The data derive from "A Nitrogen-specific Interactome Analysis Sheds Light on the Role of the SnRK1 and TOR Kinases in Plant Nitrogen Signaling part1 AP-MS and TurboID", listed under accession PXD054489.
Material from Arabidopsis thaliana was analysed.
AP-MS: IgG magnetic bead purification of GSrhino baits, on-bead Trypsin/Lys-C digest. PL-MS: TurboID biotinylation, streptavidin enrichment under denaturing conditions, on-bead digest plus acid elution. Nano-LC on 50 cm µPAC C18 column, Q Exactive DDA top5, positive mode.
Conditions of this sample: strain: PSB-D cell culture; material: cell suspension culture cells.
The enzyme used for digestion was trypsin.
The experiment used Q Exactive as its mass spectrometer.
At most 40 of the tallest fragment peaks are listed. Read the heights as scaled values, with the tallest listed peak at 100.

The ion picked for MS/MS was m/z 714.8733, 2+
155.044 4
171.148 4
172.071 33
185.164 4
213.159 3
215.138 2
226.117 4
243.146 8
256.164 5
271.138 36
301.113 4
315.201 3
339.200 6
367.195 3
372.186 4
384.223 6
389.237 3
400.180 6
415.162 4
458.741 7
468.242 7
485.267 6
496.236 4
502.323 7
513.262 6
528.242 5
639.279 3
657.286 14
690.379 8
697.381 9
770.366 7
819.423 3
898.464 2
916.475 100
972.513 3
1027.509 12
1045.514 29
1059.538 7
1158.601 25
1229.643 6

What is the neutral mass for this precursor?
1427.732 Da = 2 × (m/z − 1.00728).

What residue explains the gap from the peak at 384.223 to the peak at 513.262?
The residue mass of glutamate (E) is 129.043, which matches the gap of 129.039.

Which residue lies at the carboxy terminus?
The residue is lysine (K).

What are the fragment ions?
  389.24 y3
  502.32 y4
  690.38 y6
  819.42 y7
  916.48 y8
  458.74 y8++
  1045.51 y9
  1158.60 y10
  172.07 b2
  271.14 b3
  384.22 b4
  513.26 b5
  898.46 y8-H2O
  1027.51 y9-H2O
  155.04 b2-NH3
  367.20 b4-NH3
  496.24 b5-NH3
  243.15 a3
  485.27 a5
  185.16 int(VL-CO)
  213.16 int(VL)
  415.16 int(PEGM)
  528.24 int(PEGMI)
  657.29 int(PEGMIE)

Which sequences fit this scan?
GNVLEPEGMIEIK
Assignment confidence: 99%

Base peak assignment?
The ion y8 accounts for m/z 916.475: the last 8 residues (PEGMIEIK), charge 1+.